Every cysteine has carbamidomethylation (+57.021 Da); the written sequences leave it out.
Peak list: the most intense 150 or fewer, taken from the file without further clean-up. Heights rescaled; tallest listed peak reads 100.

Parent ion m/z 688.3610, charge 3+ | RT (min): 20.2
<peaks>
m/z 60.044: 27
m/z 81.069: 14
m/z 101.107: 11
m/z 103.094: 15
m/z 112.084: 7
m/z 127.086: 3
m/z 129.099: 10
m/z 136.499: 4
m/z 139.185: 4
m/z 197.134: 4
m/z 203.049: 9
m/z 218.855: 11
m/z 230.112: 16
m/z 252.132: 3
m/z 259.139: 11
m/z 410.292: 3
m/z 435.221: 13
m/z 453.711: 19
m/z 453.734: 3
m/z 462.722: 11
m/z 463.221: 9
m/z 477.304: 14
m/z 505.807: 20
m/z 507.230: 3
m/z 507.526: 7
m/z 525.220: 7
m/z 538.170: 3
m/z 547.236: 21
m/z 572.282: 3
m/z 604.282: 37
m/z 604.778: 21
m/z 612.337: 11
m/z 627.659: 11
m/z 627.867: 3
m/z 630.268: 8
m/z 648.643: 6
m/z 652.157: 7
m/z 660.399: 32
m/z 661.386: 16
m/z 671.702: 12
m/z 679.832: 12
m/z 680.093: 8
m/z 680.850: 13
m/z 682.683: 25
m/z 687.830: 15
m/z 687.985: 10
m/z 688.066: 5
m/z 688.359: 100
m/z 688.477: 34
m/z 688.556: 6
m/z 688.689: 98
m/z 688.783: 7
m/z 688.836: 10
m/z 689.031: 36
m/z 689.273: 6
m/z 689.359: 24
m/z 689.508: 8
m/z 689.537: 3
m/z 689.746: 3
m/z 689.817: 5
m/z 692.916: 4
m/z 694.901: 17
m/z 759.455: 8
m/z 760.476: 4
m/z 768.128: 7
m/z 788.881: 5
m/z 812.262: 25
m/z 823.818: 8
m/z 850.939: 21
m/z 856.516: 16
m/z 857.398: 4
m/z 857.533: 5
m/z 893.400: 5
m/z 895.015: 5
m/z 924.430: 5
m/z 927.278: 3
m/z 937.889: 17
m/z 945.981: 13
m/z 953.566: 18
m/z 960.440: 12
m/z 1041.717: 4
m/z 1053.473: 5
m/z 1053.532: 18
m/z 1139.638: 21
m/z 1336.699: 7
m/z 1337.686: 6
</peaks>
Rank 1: CDLHRLEEGPPVTAVLTR
Confidence in the match: probable, 90%
Modifications: only the fixed ones | Formula: C88H147N27O28S | Error: -0.9 ppm | Explained intensity: 40% | Cleavages seen: 6 of 17 | Source protein: Pyruvate dehydrogenase E1 component subunit alpha (PDHA2, A0A5F5PZG6) | Location: 90-107
Peaks accounted for: 688.36 p+++, 688.69 p+++ 13C, 604.28 b10++, 660.40 y6, 682.68 p-NH3+++, 1139.64 y11, 547.24 b9-NH3++, 505.81 y10++, 453.71 b7-H2O++, 953.57 y9, 856.52 y8, 462.72 b7++, 259.14 y2-NH3, 463.22 b7++ 13C, 759.46 y7, 1053.47 b8, 924.43 b7, 252.13 int. GPP

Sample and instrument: Sample organism: Equus caballus. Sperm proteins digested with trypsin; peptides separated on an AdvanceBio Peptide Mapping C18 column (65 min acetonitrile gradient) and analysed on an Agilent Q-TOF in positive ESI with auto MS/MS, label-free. Experimental condition: material: spermatozoa; method: reversed-phase UHPLC, positive ESI, Q-TOF, auto MS/MS, label-free. Proteins were cut into peptides with trypsin. Fragmentation | CID.